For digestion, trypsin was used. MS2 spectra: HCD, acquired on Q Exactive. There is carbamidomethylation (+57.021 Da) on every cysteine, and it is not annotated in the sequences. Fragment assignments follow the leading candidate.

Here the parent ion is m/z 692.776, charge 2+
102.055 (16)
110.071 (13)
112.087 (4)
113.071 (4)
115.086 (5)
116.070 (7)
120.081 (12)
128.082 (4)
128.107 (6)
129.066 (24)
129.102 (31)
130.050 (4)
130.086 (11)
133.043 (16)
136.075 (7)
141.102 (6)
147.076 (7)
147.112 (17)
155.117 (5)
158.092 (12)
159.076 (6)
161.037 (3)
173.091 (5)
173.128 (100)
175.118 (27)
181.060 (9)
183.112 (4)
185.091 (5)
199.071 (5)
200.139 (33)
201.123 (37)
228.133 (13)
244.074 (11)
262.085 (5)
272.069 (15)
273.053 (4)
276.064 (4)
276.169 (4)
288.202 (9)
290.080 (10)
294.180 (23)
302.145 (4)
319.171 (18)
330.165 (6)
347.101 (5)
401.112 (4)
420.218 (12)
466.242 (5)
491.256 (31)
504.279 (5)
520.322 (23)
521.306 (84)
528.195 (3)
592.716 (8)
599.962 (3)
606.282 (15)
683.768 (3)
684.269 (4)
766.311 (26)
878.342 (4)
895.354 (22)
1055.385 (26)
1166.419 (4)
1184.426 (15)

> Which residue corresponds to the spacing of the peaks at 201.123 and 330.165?
Between the peaks lies a gap of 129.042, matching glutamate (E), for which the residue mass is 129.043.

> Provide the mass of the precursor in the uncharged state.
Subtract 1.00728 from the m/z and multiply the result by 2: 1383.537 Da.

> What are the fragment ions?
175.118: y1+
319.171: y3+
420.218: y4+
491.256: y5+
606.282: y6+
766.311: y7+
895.354: y8+
1055.385: y9+
528.195: y9++
1184.426: y10+
592.716: y10++
201.123: b2+
330.165: b3+
158.092: y1-NH3+
302.145: y3-NH3+
1166.419: y10-H2O+
183.112: b2-H2O+
173.128: a2+
683.768: precursor-H2O++
159.076: internal TG
173.091: internal AT
262.085: internal EC-CO
272.069: internal EC-H2O
276.064: internal CD
290.080: internal EC
347.101: internal CDA
102.055: imm. E
112.087: imm. R-NH3
133.043: imm. C(cam)
684.269: precursor-H2O++ isotope

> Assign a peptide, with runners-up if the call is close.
{"SLECECDATGSR": "secure"}